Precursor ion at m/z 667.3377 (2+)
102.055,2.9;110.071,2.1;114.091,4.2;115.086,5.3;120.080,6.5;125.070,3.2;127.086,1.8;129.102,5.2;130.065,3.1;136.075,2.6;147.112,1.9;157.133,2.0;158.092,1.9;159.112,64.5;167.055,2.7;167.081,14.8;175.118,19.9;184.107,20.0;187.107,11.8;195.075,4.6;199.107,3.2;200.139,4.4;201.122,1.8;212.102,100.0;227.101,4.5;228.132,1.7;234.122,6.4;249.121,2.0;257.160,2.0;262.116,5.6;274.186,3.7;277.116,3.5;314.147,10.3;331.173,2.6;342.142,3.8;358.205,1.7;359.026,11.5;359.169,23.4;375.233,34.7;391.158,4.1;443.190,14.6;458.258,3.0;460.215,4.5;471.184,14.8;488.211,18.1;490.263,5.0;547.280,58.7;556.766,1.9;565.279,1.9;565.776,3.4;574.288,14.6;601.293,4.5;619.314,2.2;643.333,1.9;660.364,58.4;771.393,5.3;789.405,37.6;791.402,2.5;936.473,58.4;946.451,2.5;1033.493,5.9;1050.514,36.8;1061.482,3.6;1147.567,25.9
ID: SVPNFEIGDTVR - almost certain, 99%
Molecular formula: C58H92N16O20; Theoretical neutral mass: 1332.6674 Da; Matched intensity: 82%; Bond coverage: 10 of 11; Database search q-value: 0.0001; Residues whose order the peaks leave open: S1-V2
Assignments:
* 212.10 = int(PN)
* 159.11 = a2
* 547.28 = y5
* 660.36 = y6
* 936.47 = y8
* 789.41 = y7
* 1050.51 = y9
* 375.23 = y3
* 1147.57 = y10
* 359.17 = int(PNF)
* 184.11 = int(PN-CO)
* 175.12 = y1
* 488.21 = int(PNFE)
* 574.29 = y10++
* 187.11 = b2
* 120.08 = Imm-F
* 234.12 = int(NF-CO)
* 1033.49 = y9-NH3
* 262.12 = int(NF)
* 771.39 = y7-H2O
* 490.26 = y4
* 601.29 = int(PNFEI)
* 391.16 = int(NFE)
* 274.19 = y2
* 277.12 = int(FE)
* 565.78 = y10-NH3++
* 102.06 = Imm-E
* 257.16 = y2-NH3
* 249.12 = int(FE-CO)
* 158.09 = y1-NH3
* 643.33 = y6-NH3
* 565.28 = y10-H2O++
* 201.12 = int(TV)
* 358.21 = y3-NH3

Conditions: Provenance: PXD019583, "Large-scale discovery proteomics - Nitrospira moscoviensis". Taxon: Nitrospira moscoviensis. The sample: run type: fraction series; strain: M-1; genome: NZ_CP011801.1; material: cells; medium: NOB mineral salts medium with nitrite; setting: membrane bioreactor, steady state; extract: soluble protein fraction, high pH reversed-phase fractionated; fraction: high pH fraction 4. The digest was prepared with trypsin. Instrument used: Q Exactive.